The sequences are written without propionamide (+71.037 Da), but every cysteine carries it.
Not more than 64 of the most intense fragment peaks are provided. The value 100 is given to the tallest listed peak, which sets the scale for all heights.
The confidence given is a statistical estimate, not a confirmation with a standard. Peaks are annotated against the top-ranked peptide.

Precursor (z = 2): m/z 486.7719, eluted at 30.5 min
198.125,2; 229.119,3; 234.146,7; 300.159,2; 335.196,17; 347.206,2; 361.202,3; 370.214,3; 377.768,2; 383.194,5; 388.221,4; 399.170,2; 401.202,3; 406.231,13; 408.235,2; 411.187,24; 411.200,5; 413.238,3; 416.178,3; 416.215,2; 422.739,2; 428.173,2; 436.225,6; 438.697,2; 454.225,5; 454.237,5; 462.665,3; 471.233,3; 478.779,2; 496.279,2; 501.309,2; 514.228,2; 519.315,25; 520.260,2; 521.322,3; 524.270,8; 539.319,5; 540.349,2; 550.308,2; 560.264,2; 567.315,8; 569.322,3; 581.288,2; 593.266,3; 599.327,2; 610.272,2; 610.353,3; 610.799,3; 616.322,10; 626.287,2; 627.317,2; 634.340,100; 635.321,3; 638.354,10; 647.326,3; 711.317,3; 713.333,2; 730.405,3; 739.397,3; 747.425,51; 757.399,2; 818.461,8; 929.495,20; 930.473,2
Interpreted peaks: y2 +SK (234.146); y3 +T (335.196); y4 +A (406.231); y5 +I (519.315); y6 +D (634.340); y7 +I (747.425); y8 +A (818.461); b5 (454.225); b6 +I (567.315); b7 +A (638.354); b8 +T (739.397); y4-H2O (388.221); y5-H2O (501.309); y6-H2O (616.322); y7-NH3 (730.405); b5-H2O (436.225); a3 (198.125); a6 (539.319); a7 (610.353); internal-ID (229.119); internal-T(-h2o)AID (383.194); internal-DIAT (401.202); internal-AIDI (413.238)
Best hit: AT(-h2o)AIDIATSK (0.85)
Theoretical neutral mass: 971.5288 Da | Cleavages seen: 7 of 9 | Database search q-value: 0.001 | Protein: Heat shock 70 kDa protein 12A (HSPA12A, O43301) | Location: 655-664 | Organism: Homo sapiens | Observed mass: 971.529 Da

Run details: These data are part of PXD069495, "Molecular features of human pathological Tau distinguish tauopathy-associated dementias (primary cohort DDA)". The sample under study is from Homo sapiens. Recorded for this sample: material: cerebral cortex; clinical group: Alzheimer disease; extract: sarkosyl-insoluble fraction. The protease here was trypsin. The mass spectrometer used for acquisition was timsTOF Pro.